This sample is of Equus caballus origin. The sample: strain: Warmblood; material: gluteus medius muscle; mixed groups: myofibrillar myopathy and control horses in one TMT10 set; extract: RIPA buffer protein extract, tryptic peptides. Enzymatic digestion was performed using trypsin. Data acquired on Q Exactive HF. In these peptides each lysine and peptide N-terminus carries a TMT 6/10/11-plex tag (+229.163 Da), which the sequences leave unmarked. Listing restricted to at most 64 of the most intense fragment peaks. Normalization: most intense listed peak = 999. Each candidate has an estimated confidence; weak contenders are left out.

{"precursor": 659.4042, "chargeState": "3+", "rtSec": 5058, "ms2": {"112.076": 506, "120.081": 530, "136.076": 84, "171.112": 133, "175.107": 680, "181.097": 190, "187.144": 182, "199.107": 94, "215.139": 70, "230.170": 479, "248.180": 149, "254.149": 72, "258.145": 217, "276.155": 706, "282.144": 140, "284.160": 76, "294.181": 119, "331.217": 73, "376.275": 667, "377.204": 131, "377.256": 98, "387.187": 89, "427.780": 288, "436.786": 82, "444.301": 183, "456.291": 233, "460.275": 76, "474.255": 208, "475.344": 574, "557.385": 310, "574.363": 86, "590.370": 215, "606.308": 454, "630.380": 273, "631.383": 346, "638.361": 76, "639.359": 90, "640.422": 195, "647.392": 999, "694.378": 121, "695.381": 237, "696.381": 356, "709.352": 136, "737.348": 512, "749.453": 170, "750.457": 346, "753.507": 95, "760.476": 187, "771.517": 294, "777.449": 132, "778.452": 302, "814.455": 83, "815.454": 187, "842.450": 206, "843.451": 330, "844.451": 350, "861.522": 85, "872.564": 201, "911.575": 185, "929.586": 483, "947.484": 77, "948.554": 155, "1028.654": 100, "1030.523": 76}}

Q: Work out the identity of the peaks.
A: 376.275 = y1 +K | 475.344 = y2 +V | 590.370 = y3 +D | 647.392 = y4 +G | 760.476 = y5 +L | 861.522 = y6 +T | 948.554 = y7 +S | 331.217 = b1 +T | 444.301 = b2 +I | 557.385 = b3 +L | 771.517 = b5 +TL | 872.564 = b6 +T | 929.586 = b7 +G | 1028.654 = b8 +V | 640.422 = b4-H2O | 753.507 = b5-H2O | 911.575 = b7-H2O | 258.145 = int TGV | 387.187 = int TLGD | 230.170 = intact tag

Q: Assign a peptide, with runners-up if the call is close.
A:
- TILTLTGVSTLGDVK, very high, 99%

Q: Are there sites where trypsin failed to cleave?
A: None.